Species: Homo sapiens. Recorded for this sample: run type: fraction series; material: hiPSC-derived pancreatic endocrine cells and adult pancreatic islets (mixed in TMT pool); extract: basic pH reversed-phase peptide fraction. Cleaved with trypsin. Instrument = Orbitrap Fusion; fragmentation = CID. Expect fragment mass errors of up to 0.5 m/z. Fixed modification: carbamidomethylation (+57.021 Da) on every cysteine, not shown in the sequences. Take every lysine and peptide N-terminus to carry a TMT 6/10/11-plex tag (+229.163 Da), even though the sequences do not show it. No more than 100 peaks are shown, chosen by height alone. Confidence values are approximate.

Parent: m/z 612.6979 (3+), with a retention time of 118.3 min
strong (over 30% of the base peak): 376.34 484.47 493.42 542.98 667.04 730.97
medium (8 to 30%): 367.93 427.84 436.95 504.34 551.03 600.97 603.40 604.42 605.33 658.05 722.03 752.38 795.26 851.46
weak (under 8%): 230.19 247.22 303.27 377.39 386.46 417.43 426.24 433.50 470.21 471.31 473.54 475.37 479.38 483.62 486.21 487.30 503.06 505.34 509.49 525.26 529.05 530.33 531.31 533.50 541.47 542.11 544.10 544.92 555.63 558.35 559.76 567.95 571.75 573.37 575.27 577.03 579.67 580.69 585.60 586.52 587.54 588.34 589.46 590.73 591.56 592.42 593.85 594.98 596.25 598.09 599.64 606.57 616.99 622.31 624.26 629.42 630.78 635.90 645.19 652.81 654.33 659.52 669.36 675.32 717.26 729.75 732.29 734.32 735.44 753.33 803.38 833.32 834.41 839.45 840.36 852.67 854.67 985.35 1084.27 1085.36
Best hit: SHAVFTIVFTQK
Posterior probability: 99%
Modifications: only the fixed ones; Elemental formula: C81[13C]8H140N18[15N]2O21; Calculated mass: 1835.0711 Da; Mass error: +0.4 ppm; Source protein: Kinesin-like protein KIF1B (KIF1B, O60333); Position in protein: 217-228; Residues the ladder does not order: S1-A3, F5-T6
Marked peaks:
376.34: y1
377.39: y1+i
427.84: b6-H2O²⁺
436.95: b6²⁺
484.47: b7-H2O²⁺
487.30: y2-NH3
493.42: b7²⁺
504.34: y2
505.34: y2+i
525.26: b3
542.98: b8²⁺
588.34: y3-NH3
605.33: y3
624.26: b4
658.05: b10-H2O²⁺
667.04: b10²⁺
722.03: b11-H2O²⁺
730.97: b11²⁺
752.38: y4
851.46: y5